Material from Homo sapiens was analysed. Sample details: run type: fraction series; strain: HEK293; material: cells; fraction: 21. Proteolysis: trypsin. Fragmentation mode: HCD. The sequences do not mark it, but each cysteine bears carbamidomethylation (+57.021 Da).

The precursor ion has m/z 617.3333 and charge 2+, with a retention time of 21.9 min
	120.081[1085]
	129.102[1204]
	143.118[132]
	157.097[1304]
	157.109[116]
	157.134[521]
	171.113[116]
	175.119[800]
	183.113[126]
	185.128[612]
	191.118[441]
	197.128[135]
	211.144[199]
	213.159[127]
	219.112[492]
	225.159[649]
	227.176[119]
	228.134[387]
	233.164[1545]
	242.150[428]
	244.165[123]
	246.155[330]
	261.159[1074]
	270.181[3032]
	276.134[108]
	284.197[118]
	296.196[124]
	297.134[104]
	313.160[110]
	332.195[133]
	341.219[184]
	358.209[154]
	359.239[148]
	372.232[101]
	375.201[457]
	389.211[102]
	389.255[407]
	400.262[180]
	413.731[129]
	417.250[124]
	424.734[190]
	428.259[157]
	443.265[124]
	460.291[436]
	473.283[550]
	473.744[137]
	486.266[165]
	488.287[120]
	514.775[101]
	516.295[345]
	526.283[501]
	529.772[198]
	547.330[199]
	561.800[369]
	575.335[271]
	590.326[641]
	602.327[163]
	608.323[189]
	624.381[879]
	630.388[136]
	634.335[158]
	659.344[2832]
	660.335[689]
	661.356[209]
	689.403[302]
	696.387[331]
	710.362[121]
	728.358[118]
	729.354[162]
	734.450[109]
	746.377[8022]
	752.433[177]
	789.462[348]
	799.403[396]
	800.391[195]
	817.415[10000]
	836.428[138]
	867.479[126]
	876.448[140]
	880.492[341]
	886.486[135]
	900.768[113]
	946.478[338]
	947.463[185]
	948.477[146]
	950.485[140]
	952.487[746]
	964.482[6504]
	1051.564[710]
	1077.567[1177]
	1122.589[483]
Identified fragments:
175.119: y1 +R
246.155: y2 +A
359.239: y3 +L
473.283: y4 +N
602.327: y5 +Q[Deamidated]
659.344: y6 +G
746.377: y7 +S
817.415: y8 +A
964.482: y9 +F
1077.567: y10 +L
157.097: b2 +GV
270.181: b3 +L
417.250: b4 +F
488.287: b5 +A
157.109: y1-H2O
729.354: y7-NH3
799.403: y8-H2O
800.391: y8-NH3
946.478: y9-H2O
947.463: y9-NH3
473.744: y9-H2O++
129.102: a2
389.255: a4
460.291: a5
608.323: precursor-H2O++
157.134: int(LA-CO)
185.128: int(LA)
191.118: int(FA-CO)
213.159: int(VL)
219.112: int(FA)
228.134: int(NL)
233.164: int(LF-CO)
261.159: int(LF)
332.195: int(LFA)
120.081: imm(F)
Rank 1: GVLFASGQ[Deamidated]NLAR
Posterior probability: 95%
Modified residues: deamidation on Q8 | Chemical formula: C54H88N16O17 | Error: +0.6 ppm | Share of listed intensity explained: 76%